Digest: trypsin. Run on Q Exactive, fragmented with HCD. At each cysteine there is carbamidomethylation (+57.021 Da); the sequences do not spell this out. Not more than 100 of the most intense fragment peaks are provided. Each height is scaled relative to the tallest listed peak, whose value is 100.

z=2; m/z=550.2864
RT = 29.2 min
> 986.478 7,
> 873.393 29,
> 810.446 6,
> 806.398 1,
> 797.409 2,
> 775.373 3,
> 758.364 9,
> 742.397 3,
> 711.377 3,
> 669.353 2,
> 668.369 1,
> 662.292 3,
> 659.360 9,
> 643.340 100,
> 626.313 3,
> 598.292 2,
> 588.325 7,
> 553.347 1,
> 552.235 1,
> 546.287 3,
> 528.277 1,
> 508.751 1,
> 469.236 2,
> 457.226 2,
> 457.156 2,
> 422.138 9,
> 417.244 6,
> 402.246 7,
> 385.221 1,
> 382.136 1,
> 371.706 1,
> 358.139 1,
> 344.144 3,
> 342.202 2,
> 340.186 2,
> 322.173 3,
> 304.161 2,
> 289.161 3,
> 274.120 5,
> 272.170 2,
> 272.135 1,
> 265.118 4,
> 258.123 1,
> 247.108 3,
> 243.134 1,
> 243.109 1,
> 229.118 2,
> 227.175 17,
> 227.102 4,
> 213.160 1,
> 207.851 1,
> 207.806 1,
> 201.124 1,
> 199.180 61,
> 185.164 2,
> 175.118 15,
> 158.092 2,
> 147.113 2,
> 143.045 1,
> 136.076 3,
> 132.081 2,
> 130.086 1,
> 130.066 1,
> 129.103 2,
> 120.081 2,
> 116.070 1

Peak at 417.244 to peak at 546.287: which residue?
The spacing of 129.043 matches glutamate (E), whose residue mass is 129.043.

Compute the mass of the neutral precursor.
1098.558 Da = 2 × (m/z − 1.00728).

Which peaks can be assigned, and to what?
{"175.118": "y1 +R", "304.161": "y2 +E", "417.244": "y3 +I", "546.287": "y4 +E", "643.340": "y5 +P", "322.173": "y5^2", "758.364": "y6 +D", "873.393": "y7 +D", "986.478": "y8 +L", "227.175": "b2 +LL", "342.202": "b3 +D", "457.226": "b4 +D", "158.092": "y1-NH3", "528.277": "y4-H2O", "626.313": "y5-NH3", "199.180": "a2", "201.124": "internal LD-CO", "227.102": "internal PE", "229.118": "internal LD", "243.134": "internal EI", "340.186": "internal PEI", "344.144": "internal LDD", "457.156": "internal DDPE"}

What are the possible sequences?
LLDDPEIER (secure)